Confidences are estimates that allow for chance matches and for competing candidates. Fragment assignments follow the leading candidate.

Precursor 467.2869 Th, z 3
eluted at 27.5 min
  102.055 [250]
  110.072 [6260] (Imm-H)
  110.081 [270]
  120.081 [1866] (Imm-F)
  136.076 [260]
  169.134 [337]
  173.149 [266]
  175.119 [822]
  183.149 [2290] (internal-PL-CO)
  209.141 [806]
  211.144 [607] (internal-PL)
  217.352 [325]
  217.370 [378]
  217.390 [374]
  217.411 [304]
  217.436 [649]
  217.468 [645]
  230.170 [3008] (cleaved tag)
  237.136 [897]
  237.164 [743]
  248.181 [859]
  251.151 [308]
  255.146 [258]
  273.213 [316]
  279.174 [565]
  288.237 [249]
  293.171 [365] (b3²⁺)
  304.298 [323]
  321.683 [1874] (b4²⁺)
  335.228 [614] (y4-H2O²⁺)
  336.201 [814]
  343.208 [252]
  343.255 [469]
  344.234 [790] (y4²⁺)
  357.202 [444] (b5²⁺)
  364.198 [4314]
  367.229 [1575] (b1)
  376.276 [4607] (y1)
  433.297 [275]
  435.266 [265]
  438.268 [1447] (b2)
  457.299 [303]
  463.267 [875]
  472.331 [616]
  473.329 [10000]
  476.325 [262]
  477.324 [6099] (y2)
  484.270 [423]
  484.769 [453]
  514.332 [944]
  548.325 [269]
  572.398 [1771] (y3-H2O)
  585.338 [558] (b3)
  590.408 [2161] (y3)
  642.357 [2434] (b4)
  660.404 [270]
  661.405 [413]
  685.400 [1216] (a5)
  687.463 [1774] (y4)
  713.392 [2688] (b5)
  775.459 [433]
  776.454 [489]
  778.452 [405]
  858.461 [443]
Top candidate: (tmt)-HAFGAPLTK(tmt) - 0.99
Elemental formula: C60[13C]8H108N14[15N]2O15
Calculated monoisotopic mass: 1398.8389 Da
Precursor error: -0.0 ppm
Intensity explained: 57%
Cleavages seen: 8 of 8
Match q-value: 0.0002
Protein: Short-chain specific acyl-CoA dehydrogenase, mitochondrial (Acads, P15651)
Organism: Rattus norvegicus
Neutral mass: 1398.839 Da

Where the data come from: organism=Rattus norvegicus. Conditions of this sample: material: adenohypophysis; multiplexed conditions: negative control and GnRH (gonadorelin) treated. The digest was prepared with trypsin. Acquisition: HCD on Q Exactive HF.